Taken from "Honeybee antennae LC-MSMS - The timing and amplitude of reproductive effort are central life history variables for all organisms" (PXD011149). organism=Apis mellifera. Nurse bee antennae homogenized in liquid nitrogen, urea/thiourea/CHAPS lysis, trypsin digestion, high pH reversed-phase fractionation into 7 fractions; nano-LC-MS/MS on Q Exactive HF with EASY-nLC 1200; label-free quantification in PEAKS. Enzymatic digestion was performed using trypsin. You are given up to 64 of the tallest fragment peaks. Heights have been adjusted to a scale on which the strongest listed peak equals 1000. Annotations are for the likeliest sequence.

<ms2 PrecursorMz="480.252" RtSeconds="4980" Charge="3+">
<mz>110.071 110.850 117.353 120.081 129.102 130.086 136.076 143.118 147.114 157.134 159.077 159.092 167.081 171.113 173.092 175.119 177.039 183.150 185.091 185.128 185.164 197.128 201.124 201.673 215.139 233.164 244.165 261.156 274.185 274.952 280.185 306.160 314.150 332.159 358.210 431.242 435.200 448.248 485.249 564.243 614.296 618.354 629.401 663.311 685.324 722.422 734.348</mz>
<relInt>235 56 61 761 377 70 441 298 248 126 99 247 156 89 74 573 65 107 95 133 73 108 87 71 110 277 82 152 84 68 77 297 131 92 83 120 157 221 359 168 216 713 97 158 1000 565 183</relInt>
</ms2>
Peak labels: 175.119 y(1) | 306.160 y(2) | 435.200 y(3) | 564.243 y(4) | 663.311 y(5) | 332.159 y(5) 2+ | 734.348 y(6) | 261.156 b(2) | 358.210 b(3) | 233.164 a(2) | 120.081 Imm-F
Peptide: FLPSFLAVEEMR (confidence 0.99)
PTMs: none; Formula: C67H103N15O18S; Theoretical neutral mass: 1437.7326 Da; Share of listed intensity explained: 29%; Protein match: N(4)-(beta-N-acetylglucosaminyl)-L-asparaginase (LOC411392, A0A7M7MM38); Neutral mass: 1437.734 Da; Stretches of unproven order: F1-L2, S4-L6